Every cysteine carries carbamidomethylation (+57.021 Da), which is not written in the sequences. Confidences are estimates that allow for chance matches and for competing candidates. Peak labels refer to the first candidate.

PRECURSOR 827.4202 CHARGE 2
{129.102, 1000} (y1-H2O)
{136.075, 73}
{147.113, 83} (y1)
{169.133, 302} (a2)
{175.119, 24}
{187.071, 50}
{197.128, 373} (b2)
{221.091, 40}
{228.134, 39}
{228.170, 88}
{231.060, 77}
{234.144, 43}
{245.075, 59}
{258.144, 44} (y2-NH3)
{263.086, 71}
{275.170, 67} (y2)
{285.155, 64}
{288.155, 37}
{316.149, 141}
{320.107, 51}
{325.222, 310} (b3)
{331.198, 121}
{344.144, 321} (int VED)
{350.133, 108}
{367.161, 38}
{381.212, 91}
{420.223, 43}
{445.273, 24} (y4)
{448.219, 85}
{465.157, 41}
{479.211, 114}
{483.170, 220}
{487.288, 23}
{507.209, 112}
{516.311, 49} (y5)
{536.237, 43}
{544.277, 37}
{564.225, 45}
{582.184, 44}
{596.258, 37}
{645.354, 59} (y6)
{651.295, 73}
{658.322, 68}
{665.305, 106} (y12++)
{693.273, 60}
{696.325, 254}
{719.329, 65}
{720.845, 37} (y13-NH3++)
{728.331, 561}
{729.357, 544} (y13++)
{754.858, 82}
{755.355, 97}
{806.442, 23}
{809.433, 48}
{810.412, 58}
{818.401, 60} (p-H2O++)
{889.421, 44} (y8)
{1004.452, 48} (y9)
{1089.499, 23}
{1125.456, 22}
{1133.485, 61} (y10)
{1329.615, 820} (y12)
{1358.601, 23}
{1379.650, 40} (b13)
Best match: PVKPVEDEDEAGLQK
Probability correct: 0.99
Mods: none
Elemental formula: C71H116N18O27
Calculated mass: 1652.8257 Da
Precursor mass error: +0.1 ppm
Share of listed intensity explained: 56%
Bonds covered: 10 of 14
Organism: Homo sapiens
Residues whose order the peaks leave open: P1-V2, P4-V5, E8-D9, G12-L13

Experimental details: Sample: Homo sapiens. Experimental condition: material: primary fallopian tube epithelial cells. Enzyme: trypsin. The spectra were recorded with HCD fragmentation.